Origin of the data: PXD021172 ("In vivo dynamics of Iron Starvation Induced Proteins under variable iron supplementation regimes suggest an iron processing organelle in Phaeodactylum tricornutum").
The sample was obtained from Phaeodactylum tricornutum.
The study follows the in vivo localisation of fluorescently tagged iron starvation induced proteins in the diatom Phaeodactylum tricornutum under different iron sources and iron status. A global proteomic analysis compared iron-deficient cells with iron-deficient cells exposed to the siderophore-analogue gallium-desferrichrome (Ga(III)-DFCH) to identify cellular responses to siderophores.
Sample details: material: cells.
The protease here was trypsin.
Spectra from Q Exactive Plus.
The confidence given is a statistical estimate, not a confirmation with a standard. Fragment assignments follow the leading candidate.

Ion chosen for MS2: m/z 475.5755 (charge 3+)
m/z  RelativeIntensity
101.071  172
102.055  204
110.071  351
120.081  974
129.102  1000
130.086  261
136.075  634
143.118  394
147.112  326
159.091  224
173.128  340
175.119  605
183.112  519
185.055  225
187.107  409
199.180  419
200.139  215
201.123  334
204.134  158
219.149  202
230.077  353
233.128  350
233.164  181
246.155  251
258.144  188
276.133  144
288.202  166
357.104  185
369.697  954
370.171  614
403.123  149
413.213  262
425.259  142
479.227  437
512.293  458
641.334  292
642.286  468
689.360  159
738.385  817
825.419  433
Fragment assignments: y1 (175.119) | y2 (288.202) | y3 (425.259) | y4 (512.293) | y5 (641.334) | y6 (738.385) | y6(2+) (369.697) | y7 (825.419) | y7(2+) (413.213) | b2 (230.077) | b4-NH3 (357.104) | SGL internal (258.144) | imm(E) (102.055) | imm(H) (110.071)
Match: DNSGLLSPESHLR (confidence 99%)
Modifications: none
Monoisotopic mass: 1423.7056 Da
Protein's organism: Phaeodactylum tricornutum